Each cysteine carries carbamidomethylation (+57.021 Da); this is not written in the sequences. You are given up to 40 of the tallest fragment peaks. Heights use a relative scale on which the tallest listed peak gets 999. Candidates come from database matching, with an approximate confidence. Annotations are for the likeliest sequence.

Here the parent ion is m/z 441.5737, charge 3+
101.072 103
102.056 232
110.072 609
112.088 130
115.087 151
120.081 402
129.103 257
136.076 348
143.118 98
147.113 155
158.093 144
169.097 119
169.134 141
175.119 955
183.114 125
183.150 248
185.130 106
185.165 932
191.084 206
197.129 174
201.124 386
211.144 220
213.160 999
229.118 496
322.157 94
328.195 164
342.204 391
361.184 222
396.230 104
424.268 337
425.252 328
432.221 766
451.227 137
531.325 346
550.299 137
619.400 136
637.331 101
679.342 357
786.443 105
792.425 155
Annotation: 102.056 immonium E | 110.072 immonium H | 112.088 immonium R-NH3 | 158.093 y_1-NH3 | 175.119 y_1 | 342.204 internal VEL | 361.184 y_3 | 432.221 y_4 | 451.227 b_4 | 550.299 b_5 | 679.342 b_6 | 792.425 b_7
Likeliest peptide: AELHVELVAADR
How sure: near certain, 99%
Not ruled out: none in contention
Modified residues: none | Theoretical neutral mass: 1321.6990 Da | Precursor mass error: +0.2 ppm | Share of listed intensity explained: 36% | Observed mass: 1321.699 Da

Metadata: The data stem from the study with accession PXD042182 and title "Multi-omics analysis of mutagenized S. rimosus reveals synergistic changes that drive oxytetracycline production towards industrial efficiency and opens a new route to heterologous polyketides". The sample analysed here came from Streptomyces rimosus subsp. rimosus. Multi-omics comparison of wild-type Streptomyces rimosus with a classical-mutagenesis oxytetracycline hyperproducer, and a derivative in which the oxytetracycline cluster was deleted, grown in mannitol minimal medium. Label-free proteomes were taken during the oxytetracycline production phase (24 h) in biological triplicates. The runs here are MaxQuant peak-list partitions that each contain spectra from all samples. Conditions of this sample: material: cells. For digestion, trypsin was used. These spectra were measured on Q Exactive HF. Note that fragments of known charge are reported as if singly charged.